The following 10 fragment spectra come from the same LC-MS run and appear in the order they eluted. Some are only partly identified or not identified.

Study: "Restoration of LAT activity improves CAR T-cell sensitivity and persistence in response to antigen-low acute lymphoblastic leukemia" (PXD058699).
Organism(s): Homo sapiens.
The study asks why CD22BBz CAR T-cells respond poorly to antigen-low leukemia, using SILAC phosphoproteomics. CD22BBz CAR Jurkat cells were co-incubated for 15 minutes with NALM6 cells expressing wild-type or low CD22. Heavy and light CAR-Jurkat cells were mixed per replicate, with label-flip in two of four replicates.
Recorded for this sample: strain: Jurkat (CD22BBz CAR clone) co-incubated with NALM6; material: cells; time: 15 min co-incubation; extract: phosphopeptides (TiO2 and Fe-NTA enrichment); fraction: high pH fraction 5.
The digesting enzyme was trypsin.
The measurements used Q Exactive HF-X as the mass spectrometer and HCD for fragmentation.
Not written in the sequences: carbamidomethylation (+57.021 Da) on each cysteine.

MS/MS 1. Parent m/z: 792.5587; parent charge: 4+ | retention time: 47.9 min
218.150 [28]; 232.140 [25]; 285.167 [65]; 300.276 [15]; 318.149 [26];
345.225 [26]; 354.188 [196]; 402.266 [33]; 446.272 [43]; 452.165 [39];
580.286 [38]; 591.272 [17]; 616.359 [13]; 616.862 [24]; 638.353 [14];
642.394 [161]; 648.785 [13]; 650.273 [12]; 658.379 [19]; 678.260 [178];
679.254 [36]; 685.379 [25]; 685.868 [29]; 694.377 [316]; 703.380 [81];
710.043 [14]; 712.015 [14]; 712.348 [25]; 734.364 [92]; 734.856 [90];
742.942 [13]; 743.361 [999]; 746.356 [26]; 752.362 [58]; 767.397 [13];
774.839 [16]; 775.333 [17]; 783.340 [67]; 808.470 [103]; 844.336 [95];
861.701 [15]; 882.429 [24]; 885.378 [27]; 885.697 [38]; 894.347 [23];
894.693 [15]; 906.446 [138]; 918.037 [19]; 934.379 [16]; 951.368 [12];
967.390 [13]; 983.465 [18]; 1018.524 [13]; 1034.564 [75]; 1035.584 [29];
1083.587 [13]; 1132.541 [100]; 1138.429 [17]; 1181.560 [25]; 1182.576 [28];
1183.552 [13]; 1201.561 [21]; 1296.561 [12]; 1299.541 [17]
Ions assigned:
- y2+ +AK, 218.150
- y5+ +YKE, 638.353
- y6+ +E, 767.397
- y7+ +D, 882.429
- y8+ +T, 983.465
- b3+ +GLM[Oxidation], 318.149
- y10-H3PO4++, 591.272
- y11-H3PO4+, 1296.561
- y11-H3PO4++, 648.785
Candidates:
1. GLM[Oxidation]AGGRPEGQYS[Phospho]EDEDT[Phospho]DTDEYKEAK (leaning, 65%)
2. GLM[Oxidation]AGGRPEGQY[Phospho]SEDEDT[Phospho]DTDEYKEAK (doubtful, 20%)
3. another sequence or form (doubtful, 15%)
The fragments leave the site open.
Protein: Chaperone Ric-8A (RIC8A, Q9NPQ8)

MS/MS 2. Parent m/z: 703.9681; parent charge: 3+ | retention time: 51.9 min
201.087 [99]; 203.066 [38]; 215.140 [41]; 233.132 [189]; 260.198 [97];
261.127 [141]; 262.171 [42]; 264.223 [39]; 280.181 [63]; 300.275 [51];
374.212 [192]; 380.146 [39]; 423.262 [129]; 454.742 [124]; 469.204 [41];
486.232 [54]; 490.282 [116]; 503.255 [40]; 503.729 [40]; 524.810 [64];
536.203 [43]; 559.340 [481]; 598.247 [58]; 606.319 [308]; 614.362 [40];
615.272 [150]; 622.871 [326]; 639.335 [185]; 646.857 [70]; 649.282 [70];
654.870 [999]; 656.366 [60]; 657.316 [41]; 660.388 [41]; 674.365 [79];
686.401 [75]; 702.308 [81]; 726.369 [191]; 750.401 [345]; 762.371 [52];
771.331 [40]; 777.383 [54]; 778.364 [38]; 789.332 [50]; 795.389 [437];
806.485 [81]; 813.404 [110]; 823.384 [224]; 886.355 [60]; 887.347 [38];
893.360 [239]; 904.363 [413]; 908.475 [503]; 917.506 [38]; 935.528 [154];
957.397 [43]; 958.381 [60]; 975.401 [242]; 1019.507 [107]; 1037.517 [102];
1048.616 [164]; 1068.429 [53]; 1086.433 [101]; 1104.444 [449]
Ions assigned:
- y2+ +IK, 260.198
- y3+ +Y, 423.262
- y5+ +SE, 639.335
- y6+ +S, 726.369
- y7+ +S[Phospho], 893.360
- y8++ +L, 503.729
- b4+, 486.232
- b5+ +E, 615.272
- b6+ +S, 702.308
- b7+ +S, 789.332
- b8+ +D, 904.363
- b9+ +A, 975.401
- b10+ +E, 1104.444
- y7-H3PO4+, 795.389
- y8-H3PO4+, 908.475
- y8-H3PO4++, 454.742
- y9-H3PO4+, 1037.517
- b4-NH3+, 469.204
- b5-NH3+, 598.247
- b7-H2O+, 771.331
- b8-H2O+, 886.355
- b8-NH3+, 887.347
- b9-H2O+, 957.397
- b9-NH3+, 958.381
- b10-H2O+, 1086.433
- internal AE, 201.087
- internal SD, 203.066
- internal SEY, 380.146
Candidates:
1. KDNQESSDAELS[Phospho]SSEYIK (confident, 98%)
Modifications: phosphorylation on S12 | Protein: Chromosome alignment-maintaining phosphoprotein 1 (CHAMP1, Q96JM3)

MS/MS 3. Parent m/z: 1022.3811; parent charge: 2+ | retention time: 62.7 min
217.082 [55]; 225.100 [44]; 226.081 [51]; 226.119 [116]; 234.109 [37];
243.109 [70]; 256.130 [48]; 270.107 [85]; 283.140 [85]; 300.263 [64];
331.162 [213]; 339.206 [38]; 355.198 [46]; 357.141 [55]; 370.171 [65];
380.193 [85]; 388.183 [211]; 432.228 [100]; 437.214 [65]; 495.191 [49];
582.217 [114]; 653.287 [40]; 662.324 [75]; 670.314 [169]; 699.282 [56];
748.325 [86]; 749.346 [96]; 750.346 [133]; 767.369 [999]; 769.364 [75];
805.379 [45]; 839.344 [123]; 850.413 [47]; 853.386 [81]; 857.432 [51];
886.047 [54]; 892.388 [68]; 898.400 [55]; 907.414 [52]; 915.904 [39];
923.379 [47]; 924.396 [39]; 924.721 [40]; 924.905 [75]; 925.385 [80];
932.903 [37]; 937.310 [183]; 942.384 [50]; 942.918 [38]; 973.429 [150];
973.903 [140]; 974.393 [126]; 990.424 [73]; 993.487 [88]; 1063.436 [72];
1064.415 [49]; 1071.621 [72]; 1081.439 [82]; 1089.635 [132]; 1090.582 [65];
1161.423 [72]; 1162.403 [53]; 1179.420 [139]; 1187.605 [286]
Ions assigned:
- y2+ +QS, 234.109
- y3+ +P, 331.162
- y4+ +G, 388.183
- y7+ +PGQ, 670.314
- y8+ +P, 767.369
- b2+ +QN, 243.109
- y2-NH3+, 217.082
- y4-H2O+, 370.171
- y7-NH3+, 653.287
- y8-NH3+, 750.346
- y9-H3PO4+, 850.413
- b2-H2O+, 225.100
- b2-NH3+, 226.081
- b6-NH3+, 582.217
- b11-H3PO4+, 1179.420
- internal PQ, 226.119
- internal PGD, 270.107
- internal PGQ, 283.140
- internal PGDS, 357.141
- internal PPGQ, 380.193
- internal PPGQG, 437.214
Candidates:
1. QNPGDSCS[Phospho]LGT[Phospho]PPGQGPQS (leaning, 80%)
2. QNPGDS[Phospho]CSLGT[Phospho]PPGQGPQS (doubtful, 5%)
The fragments leave the site open.
Protein: Interleukin-10 receptor subunit beta (IL10RB, Q08334)

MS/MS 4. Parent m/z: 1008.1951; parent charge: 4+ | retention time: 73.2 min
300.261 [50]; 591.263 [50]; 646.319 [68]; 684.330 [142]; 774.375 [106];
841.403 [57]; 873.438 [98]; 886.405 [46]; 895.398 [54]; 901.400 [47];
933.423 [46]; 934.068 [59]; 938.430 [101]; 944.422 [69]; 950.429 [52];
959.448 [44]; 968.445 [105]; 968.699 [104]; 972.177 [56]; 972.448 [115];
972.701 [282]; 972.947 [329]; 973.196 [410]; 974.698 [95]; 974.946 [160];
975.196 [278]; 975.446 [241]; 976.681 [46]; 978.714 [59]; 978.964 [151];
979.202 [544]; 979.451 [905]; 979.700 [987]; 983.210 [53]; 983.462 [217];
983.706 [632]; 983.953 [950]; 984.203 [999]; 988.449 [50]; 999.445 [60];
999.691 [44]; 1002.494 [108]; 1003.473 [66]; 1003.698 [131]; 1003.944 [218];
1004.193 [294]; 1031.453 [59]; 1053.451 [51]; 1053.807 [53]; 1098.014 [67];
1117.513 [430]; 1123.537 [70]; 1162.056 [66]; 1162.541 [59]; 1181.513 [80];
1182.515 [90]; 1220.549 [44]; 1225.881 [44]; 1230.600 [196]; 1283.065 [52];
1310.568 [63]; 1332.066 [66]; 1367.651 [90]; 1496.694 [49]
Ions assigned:
- y5+, 646.319
- y6+ +Q, 774.375
- y7+ +V, 873.438
- y8+ +E, 1002.494
- y9+ +D, 1117.513
- y10+ +I, 1230.600
- y11+ +H, 1367.651
- y11++, 684.330
- y12+ +E, 1496.694
- y18++, 1098.014
- y19++ +K, 1162.056
- y23+++, 950.429
- y26+++ +GAD, 1031.453
- y30+++, 1182.515
- b8+, 938.430
- b11+ +GAD, 1181.513
- b11++, 591.263
- b12+ +E, 1310.568
- b23++, 1332.066
- b24+++ +H, 934.068
- b23-H3PO4++, 1283.065
- prec-H3PO4++++, 983.706
- prec-H2O++++, 1003.698
- prec-NH3++++, 1003.944
- prec-H3PO4++++ iso1, 983.953
- prec-H3PO4++++ iso2, 984.203
- prec-NH3++++ iso1, 1004.193
Candidates:
1. KELNSNHDGADETS[Phospho]EKEQQEAIEHIDEVQNEIDR (tentative, 55%)
2. KELNSNHDGADET[Phospho]SEKEQQEAIEHIDEVQNEIDR (doubtful, 35%)
The fragments leave the site open.
Protein: Isoform 2 of Protein SET (SET, Q01105-2)

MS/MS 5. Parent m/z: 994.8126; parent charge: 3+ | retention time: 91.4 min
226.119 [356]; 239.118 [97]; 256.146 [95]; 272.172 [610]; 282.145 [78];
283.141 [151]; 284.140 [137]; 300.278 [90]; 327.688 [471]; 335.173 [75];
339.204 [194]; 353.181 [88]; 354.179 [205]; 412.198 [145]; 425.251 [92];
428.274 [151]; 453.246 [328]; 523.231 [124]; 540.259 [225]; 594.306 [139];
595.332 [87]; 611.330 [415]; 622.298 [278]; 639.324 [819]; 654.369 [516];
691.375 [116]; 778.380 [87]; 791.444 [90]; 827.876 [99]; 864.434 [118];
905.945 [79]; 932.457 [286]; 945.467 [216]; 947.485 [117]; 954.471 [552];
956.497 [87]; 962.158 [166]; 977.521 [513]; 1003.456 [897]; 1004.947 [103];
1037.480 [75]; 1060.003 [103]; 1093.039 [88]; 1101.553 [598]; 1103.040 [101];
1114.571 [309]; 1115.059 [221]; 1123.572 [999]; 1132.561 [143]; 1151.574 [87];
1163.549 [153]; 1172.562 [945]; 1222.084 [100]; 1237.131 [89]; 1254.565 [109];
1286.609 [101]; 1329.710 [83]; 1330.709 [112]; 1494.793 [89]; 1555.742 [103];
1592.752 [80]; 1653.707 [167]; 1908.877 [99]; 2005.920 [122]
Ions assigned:
- y2+ +PR, 272.172
- y3+ +R, 428.274
- y5+ +PE, 654.369
- y5++, 327.688
- y8+ +TTT[Phospho], 1037.480
- y17+, 1908.877
- y18+ +P, 2005.920
- y18++, 1003.456
- y19++ +L, 1060.003
- y21++ +PQ, 1172.562
- y22++ +V, 1222.084
- b2+ +WP, 284.140
- b3+ +Q, 412.198
- b5+ +GA, 540.259
- b6+ +V, 639.324
- b8+ +PQ, 864.434
- b9+ +L, 977.521
- b13+, 1329.710
- y11-H3PO4+, 1286.609
- y14-H3PO4+, 1555.742
- y14-H3PO4++, 778.380
- y17-H3PO4++, 905.945
- y18-H3PO4++, 954.471
- y21-H3PO4++, 1123.572
- y21-H2O++, 1163.549
- y24-H3PO4++, 1237.131
- b5-NH3+, 523.231
- b6-NH3+, 622.298
- a2+, 256.146
- a6+, 611.330
- prec-H3PO4+++, 962.158
- internal PQ, 226.119
- internal PPS, 282.145
- internal PQG, 283.141
- internal PQL, 339.204
- internal PPSA, 353.181
- internal PQGA, 354.179
- internal PQGAV, 453.246
- b13+ iso1, 1330.709
Candidates:
1. WPQGAVPQLPPSAPATSEMTTT[Phospho]PERPR (leaning, 70%)
2. WPQGAVPQLPPSAPATSEMT[Phospho]TTPERPR (doubtful, 10%)
3. WPQGAVPQLPPSAPATS[Phospho]EMTTTPERPR (doubtful, 10%)
4. WPQGAVPQLPPSAPATSEMTT[Phospho]TPERPR (doubtful, 5%)
The fragments leave the site open.
Protein: Multifunctional protein CAD (CAD, P27708)

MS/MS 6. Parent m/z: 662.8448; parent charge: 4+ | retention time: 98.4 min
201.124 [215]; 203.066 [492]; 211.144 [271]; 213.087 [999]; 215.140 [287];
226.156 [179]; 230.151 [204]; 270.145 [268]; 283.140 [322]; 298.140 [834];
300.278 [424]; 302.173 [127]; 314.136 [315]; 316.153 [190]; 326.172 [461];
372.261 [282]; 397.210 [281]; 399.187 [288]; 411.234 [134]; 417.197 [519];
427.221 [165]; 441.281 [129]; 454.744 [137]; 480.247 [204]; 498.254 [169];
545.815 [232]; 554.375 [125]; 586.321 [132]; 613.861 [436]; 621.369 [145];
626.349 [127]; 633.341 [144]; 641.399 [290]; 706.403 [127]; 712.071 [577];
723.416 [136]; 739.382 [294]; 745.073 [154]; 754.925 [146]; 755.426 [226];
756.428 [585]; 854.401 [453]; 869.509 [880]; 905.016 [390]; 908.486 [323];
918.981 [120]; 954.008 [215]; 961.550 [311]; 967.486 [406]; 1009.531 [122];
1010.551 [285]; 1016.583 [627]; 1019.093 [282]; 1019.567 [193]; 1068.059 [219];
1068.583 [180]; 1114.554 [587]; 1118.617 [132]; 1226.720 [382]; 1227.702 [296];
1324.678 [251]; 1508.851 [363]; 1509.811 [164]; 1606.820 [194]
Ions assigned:
- y3+ +PKK, 372.261
- y6+ +SIS[Phospho], 739.382
- y7+ +D, 854.401
- y8+ +L, 967.486
- y9+ +F, 1114.554
- y14+, 1606.820
- y17++ +ATK, 954.008
- y18++ +I, 1010.551
- y19++ +D, 1068.059
- b2+ +DS, 203.066
- b3+ +I, 316.153
- b4+ +T, 417.197
- b13+, 1324.678
- y4-H3PO4+, 441.281
- y6-H3PO4+, 641.399
- y7-H3PO4+, 756.428
- y8-H3PO4+, 869.509
- y9-H3PO4+, 1016.583
- y11-H3PO4+, 1226.720
- y11-H3PO4++, 613.861
- y13-H3PO4++, 706.403
- y14-H3PO4+, 1508.851
- y14-H3PO4++, 754.925
- y17-H3PO4++, 905.016
- y18-H3PO4++, 961.550
- b3-H2O+, 298.140
- b4-H2O+, 399.187
- internal SI, 201.124
- internal PL, 211.144
- internal PD, 213.087
- internal IT, 215.140
- internal KP, 226.156
- internal TK, 230.151
- internal PGQ, 283.140
- internal SIT, 302.173
- internal TPD, 314.136
- internal PDI, 326.172
- internal PDIA, 397.210
- internal KPGQ, 411.234
- internal ITPD, 427.221
- internal PDIAT, 498.254
- internal PLFLD, 586.321
- internal PDIATK, 626.349
- y14-H3PO4++ iso1, 755.426
Candidates:
1. DSITPDIATKPGQPLFLDSIS[Phospho]PKK (fairly confident, 95%)
Modifications: phosphorylation on S21 | Protein: Zinc finger protein 800 (ZNF800, Q2TB10)

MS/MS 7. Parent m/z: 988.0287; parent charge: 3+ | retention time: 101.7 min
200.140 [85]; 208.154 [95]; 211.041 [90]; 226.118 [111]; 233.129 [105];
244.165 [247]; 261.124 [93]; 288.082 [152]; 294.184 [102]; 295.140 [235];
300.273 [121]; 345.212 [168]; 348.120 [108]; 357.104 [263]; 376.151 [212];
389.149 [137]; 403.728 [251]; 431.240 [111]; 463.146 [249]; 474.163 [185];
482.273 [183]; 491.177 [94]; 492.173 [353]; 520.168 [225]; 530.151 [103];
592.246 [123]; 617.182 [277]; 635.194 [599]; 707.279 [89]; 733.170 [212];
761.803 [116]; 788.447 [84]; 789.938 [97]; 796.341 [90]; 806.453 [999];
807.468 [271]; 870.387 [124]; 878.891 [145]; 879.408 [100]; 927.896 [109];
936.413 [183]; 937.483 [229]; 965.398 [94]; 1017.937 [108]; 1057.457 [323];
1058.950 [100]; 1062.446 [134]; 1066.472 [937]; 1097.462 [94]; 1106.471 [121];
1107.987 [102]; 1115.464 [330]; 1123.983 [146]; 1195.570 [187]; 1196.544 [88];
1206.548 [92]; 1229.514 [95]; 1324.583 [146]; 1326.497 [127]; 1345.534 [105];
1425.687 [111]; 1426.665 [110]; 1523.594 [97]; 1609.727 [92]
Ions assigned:
- y2+ +PK, 244.165
- y3+ +T, 345.212
- y4+ +H, 482.273
- y7+ +PQV, 806.453
- y7++, 403.728
- y8+ +M, 937.483
- y10+ +EE, 1195.570
- y12+ +TE, 1425.687
- y15++ +FS[Phospho]D, 927.896
- y18++ +PYD, 1115.464
- b3+ +DGD, 288.082
- b6+ +S[Phospho]YD, 733.170
- y4-NH3++, 233.129
- y7-H2O+, 788.447
- y14-H3PO4+, 1609.727
- y15-H3PO4++, 878.891
- y16-H3PO4++, 936.413
- y17-H3PO4++, 1017.937
- y18-H3PO4++, 1066.472
- y18-H2O++, 1106.471
- y19-H3PO4++, 1123.983
- b4-H3PO4+, 357.104
- b5-H3PO4+, 520.168
- b6-H3PO4+, 635.194
- internal PQ, 226.118
- internal PY, 261.124
- internal YDP, 376.151
- internal DPYD, 491.177
Candidates:
1. DGDS[Phospho]YDPYDFS[Phospho]DTEEEMPQVHTPK (fairly confident, 90%)
2. DGDS[Phospho]YDPYDFSDT[Phospho]EEEMPQVHTPK (doubtful, 10%)
The fragments leave the site open.
Modifications: phosphorylation on S4 and phosphorylation on S11 | Protein: DNA replication licensing factor MCM3 (MCM3, P25205)

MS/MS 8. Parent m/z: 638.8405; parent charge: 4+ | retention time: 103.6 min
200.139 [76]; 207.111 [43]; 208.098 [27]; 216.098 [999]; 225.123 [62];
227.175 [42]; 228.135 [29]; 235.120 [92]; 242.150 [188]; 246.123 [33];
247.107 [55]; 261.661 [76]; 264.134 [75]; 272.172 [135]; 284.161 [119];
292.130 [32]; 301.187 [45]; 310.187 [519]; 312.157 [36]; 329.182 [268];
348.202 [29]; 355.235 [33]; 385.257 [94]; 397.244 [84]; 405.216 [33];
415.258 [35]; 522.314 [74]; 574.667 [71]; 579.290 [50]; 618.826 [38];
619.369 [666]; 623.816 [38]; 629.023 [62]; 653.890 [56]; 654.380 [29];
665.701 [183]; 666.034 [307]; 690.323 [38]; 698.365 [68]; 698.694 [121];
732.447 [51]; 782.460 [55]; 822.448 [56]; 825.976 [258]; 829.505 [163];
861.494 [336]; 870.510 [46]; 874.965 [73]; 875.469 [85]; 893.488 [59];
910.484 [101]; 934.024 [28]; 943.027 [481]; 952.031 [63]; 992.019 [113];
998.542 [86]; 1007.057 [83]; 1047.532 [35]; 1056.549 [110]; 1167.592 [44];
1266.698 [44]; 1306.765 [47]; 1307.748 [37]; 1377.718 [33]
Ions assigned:
- y2+ +PR, 272.172
- y3+ +I, 385.257
- y4+ +H, 522.314
- y4++, 261.661
- y5+ +P, 619.369
- y5++, 310.187
- y6+ +I, 732.447
- y7+ +P, 829.505
- y7++, 415.258
- y15++, 874.965
- y16++ +A, 910.484
- y17++ +Y, 992.019
- b2+ +TN, 216.098
- b3+ +I, 329.182
- y12-H3PO4+, 1306.765
- y12-H3PO4++, 653.890
- y14-H3PO4++, 782.460
- y14-H2O++, 822.448
- y15-H3PO4++, 825.976
- y16-H3PO4++, 861.494
- y17-H3PO4++, 943.027
- y18-H3PO4++, 1007.057
- y18-NH3++, 1047.532
- b3-NH3+, 312.157
- a3+, 301.187
- internal NI-CO, 200.139
- internal IL, 227.175
- internal NI, 228.135
- internal PH, 235.120
- internal LQ, 242.150
- internal QY-CO, 264.134
- internal QY, 292.130
- internal IPH, 348.202
- internal ILQ, 355.235
- internal LQY, 405.216
- y15++ iso1, 875.469
Candidates:
1. TNILQYASTRPPTLS[Phospho]PIPHIPR (fairly confident, 90%)
2. TNILQYASTRPPT[Phospho]LSPIPHIPR (doubtful, 10%)
The fragments leave the site open.
Modifications: phosphorylation on S15 | Protein: Retinoblastoma-associated protein (RB1, P06400)

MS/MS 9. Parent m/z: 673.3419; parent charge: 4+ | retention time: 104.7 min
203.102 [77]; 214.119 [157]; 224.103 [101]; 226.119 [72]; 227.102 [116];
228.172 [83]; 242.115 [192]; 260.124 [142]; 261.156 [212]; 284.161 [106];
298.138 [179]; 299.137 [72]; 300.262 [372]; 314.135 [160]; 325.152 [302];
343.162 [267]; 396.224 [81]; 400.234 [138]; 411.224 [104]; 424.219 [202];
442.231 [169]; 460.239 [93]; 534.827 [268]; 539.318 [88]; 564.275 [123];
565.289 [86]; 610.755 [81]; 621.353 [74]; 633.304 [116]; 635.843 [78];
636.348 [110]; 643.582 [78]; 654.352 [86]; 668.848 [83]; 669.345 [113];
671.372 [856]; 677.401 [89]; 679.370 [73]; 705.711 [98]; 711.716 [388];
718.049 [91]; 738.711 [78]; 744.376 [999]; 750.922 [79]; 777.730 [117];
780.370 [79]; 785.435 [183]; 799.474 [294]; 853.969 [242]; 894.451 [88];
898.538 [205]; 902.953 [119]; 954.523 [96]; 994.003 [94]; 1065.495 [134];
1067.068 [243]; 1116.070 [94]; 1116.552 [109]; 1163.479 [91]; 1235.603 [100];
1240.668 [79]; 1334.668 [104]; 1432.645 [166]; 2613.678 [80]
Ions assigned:
- y2+ +NK, 261.156
- y6+, 671.372
- y7+ +K, 799.474
- y7++, 400.234
- y8+ +V, 898.538
- y10++ +GL, 534.827
- y12+ +GD, 1240.668
- y13++ +I, 677.401
- y14++ +F, 750.922
- y16++ +HS[Phospho], 902.953
- y20++, 1116.070
- y20+++, 744.376
- b3+ +TGT, 260.124
- b5+ +TV, 460.239
- y6-NH3+, 654.352
- y15-H3PO4++, 785.435
- y16-H3PO4++, 853.969
- y16-NH3++, 894.451
- y18-H2O++, 994.003
- y20-H3PO4++, 1067.068
- b3-H2O+, 242.115
- b4-H2O+, 343.162
- b5-H2O+, 442.231
- b13-H2O+, 1432.645
- prec-H2O++++, 668.848
- internal TT, 203.102
- internal PE, 227.102
- internal VK, 228.172
- internal PEA, 298.138
- internal PES, 314.135
- internal PEAL, 411.224
- internal PESIH, 564.275
Candidates:
1. TGTTVPESIHS[Phospho]FIGDGLVKPEALNK (confident, 99%)
Modifications: phosphorylation on S11 | Protein: Serine/threonine-protein kinase mTOR (MTOR, P42345)

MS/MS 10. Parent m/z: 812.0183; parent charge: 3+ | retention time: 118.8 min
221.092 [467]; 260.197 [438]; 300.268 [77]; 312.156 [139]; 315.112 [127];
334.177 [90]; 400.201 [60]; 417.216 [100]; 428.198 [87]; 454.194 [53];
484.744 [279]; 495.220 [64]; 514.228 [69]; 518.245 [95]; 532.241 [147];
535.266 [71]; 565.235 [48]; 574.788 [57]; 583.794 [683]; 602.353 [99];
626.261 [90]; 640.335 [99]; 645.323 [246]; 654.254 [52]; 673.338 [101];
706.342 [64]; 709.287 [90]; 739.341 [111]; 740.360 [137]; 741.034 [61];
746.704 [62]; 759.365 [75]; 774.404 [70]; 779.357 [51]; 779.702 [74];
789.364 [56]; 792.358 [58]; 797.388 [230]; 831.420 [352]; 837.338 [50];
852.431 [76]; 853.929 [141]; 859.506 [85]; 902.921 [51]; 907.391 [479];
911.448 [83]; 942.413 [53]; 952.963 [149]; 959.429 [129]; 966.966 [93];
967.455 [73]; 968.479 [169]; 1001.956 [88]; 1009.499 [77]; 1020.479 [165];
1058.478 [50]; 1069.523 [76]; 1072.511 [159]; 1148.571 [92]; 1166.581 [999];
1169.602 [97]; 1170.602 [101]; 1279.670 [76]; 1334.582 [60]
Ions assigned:
- y2+ +IK, 260.197
- y5+ +IND, 602.353
- y7+ +GD, 774.404
- y8+ +G, 831.420
- y9+ +H, 968.479
- y9++, 484.744
- y10+ +T, 1069.523
- y10++, 535.266
- y11+ +P, 1166.581
- y11++, 583.794
- y12+ +I, 1279.670
- y12++, 640.335
- y14++ +S[Phospho]M, 789.364
- y16++ +LN, 902.921
- b2+ +GY, 221.092
- b3+ +L, 334.177
- y11-H2O+, 1148.571
- y11-H2O++, 574.788
- y14-H3PO4++, 740.360
- y15-H3PO4++, 797.388
- y16-H3PO4++, 853.929
- y17-H3PO4++, 911.448
- y18-H3PO4++, 1001.956
- b4-H3PO4+, 417.216
- b5-H3PO4+, 532.241
- b6-H3PO4+, 645.323
- b7-H3PO4+, 759.365
- prec-H3PO4+++, 779.357
- internal PTHGGD, 565.235
Candidates:
1. GYLT[Phospho]DLNS[Phospho]MIPTHGGDINDIK (confident, 99%)
Modifications: phosphorylation on T4 and phosphorylation on S8 | Protein: Pre-mRNA-processing factor 6 (PRPF6, O94906)